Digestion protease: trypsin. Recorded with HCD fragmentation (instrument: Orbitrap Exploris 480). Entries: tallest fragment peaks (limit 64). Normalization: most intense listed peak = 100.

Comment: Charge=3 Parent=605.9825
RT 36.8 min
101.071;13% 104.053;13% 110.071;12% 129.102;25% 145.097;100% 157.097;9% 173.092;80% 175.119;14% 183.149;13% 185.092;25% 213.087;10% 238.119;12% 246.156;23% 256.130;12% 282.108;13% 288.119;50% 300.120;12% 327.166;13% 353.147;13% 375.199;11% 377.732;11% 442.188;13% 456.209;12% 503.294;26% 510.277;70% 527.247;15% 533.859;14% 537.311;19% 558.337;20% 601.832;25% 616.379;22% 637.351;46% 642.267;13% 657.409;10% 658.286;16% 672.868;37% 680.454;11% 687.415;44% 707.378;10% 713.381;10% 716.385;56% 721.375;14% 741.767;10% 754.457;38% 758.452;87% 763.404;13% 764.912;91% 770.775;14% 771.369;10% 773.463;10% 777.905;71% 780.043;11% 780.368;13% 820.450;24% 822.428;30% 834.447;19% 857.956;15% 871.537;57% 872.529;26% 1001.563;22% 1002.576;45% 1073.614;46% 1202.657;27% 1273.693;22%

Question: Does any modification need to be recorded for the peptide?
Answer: No, nothing to report.

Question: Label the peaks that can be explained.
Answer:
175.12 → y1 +R
246.16 → y2 +A
375.20 → y3 +E
503.29 → y4 +K
616.38 → y5 +I
687.42 → y6 +A
758.45 → y7 +A
871.54 → y8 +I
1002.58 → y9 +M
1073.61 → y10 +A
537.31 → y10 2+
1202.66 → y11 +E
601.83 → y11 2+
1273.69 → y12 +A
637.35 → y12 2+
672.87 → y13 2+ +A
716.39 → y14 2+ +S
764.91 → y15 2+ +P
510.28 → y15 3+
822.43 → y16 2+ +D
173.09 → b2 +TA
288.12 → b3 +D
721.38 → b15 2+
707.38 → y14-H2O 2+
145.10 → a2
157.10 → internal-PS-CO
185.09 → internal-PS
213.09 → internal-DP
238.12 → internal-PSA-H2O
256.13 → internal-PSA
282.11 → internal-DPS-H2O
300.12 → internal-DPS
327.17 → internal-PSAA
456.21 → internal-PSAAE
527.25 → internal-PSAAEA
104.05 → imm. M

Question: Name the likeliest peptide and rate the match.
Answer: TADPSAAEAMIAAIKEAR - 99%